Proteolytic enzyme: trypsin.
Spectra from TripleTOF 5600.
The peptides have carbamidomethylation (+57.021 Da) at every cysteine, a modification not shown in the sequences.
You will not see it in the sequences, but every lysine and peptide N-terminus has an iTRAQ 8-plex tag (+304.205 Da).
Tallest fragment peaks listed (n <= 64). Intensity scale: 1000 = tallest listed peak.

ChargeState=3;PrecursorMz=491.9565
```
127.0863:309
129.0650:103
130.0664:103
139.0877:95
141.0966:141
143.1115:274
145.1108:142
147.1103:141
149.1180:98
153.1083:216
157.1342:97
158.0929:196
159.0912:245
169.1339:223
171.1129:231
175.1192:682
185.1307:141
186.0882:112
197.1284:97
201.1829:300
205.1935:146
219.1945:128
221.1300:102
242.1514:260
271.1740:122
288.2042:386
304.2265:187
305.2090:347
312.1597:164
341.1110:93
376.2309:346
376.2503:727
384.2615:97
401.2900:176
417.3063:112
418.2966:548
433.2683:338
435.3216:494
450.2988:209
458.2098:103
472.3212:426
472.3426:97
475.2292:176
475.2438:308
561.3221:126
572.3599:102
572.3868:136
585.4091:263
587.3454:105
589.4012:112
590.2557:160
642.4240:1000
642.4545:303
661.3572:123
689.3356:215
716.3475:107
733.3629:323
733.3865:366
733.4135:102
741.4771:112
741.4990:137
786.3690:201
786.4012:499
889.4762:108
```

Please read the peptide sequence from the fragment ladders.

With m/z 491.9565 and charge 3+, the precursor has a neutral mass of 1472.848 Da.

Reading the y ions from the C-terminus, with water plus a proton (19.018) as the start:
y1 175.1192: +156.1014 = R
y2 288.2042: +113.0850 = L/I
y3 401.2900: +113.0858 = L/I
y4 472.3212: +71.0312 = A
y5 585.4091: +113.0879 = L/I
y6 642.4240: +57.0149 = G
y7 741.4990: +99.0750 = V
Remainder from the last y ion to MH+: 732.36 = an unassigned stretch

The b ladder begins at 1.007 (a proton) and is read from the N-terminus:
b1 376.2503: +375.2430 = A with the terminal +304.21
b2 433.2683: +57.0180 = G
b3 561.3221: +128.0538 = Q
b5 733.3865: +172.0644 = a gap that fits D + G (order open)
b(n) 889.4762: +156.0897 = a gap that fits R, or G + V (order open)

Combined: AGQ<gap 172.0644>VGLALLR. These steps give only the mass of each gap. Mass does not tell L from I, so L stands for either.

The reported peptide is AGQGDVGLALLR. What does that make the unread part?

172.0644 = GD (calculated 172.048)
Calculated mass 1472.862 Da; observed 1472.848 Da.

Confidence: 0.99
Peak assignments:
642.4240: y6
376.2503: b1
175.1192: y1
472.3212: y4
288.2042: y2
733.3865: b5
433.2683: b2
585.4091: y5
242.1514: int(GLA)
158.0929: y1-NH3
401.2900: y3
741.4990: y7
561.3221: b3
271.1740: y2-NH3
889.4762: b7
716.3475: b5-NH3
384.2615: y3-NH3